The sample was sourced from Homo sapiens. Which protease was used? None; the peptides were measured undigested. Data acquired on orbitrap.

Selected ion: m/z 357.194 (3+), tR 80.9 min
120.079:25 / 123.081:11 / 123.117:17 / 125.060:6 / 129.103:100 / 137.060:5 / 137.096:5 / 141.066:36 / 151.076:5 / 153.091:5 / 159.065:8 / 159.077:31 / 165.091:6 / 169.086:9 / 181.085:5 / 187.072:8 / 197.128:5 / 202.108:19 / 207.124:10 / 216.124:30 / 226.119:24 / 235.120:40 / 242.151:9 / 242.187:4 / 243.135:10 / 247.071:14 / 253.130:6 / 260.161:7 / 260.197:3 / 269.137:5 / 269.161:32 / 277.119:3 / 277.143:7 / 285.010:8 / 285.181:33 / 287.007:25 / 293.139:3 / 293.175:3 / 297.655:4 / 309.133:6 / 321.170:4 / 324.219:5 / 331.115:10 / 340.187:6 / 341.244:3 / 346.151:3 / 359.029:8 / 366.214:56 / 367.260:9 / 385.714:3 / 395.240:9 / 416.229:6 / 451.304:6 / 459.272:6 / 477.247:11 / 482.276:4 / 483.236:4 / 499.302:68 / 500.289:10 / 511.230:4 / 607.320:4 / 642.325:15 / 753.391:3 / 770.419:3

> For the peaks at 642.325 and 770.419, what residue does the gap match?
Observed 128.094, residue mass 128.095, matched to lysine (K).

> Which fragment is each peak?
[(366.214, "y3"), (269.161, "y2"), (159.077, "a2"), (120.079, "imm F"), (642.325, "y5"), (477.247, "y4-H2O"), (187.072, "b2"), (511.230, "internal-FEPH"), (753.391, "y6-NH3"), (385.714, "y6²⁺"), (770.419, "y6")]

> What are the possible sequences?
GELKFEPHI
Confidence: 99%

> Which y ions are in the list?
y2, y3, y5 and y6.

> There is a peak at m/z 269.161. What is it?
Ion y2 is the peak at m/z 269.161: the last 2 residues (HI), charge 1+.

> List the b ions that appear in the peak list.
b2.